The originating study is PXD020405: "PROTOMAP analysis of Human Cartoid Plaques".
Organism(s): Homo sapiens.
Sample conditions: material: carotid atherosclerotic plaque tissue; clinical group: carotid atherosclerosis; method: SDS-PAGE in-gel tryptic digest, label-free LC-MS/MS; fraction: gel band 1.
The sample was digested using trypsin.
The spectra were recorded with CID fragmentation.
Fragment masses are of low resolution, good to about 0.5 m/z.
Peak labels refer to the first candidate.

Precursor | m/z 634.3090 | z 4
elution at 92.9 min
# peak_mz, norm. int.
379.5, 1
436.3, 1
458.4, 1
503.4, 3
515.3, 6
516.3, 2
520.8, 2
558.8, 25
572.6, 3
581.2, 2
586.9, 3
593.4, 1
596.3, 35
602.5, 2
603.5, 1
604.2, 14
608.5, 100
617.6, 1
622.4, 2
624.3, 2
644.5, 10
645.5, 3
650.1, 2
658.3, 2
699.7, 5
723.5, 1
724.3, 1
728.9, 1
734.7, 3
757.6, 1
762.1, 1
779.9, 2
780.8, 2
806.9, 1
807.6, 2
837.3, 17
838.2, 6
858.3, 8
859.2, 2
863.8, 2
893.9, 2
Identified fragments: y16^3 608.5; y6 644.5; y5 515.3; b9^2 503.4; y6 13C 645.5; y5 13C 516.3
Call: VEAPSLDVH[+57.0215]MDSPDINIEGPDVK 10% / VEAPSLD[+57.0215]VHMDSPDINIEGPDVK 10% / VE[+57.0215]APSLDVHMDSPDINIEGPDVK 5% / [+57.0215]-VEAPSLDVHMDSPDINIEGPDVK 5%
The doubt is over which residue is modified.
Measured neutral mass: 2533.207 Da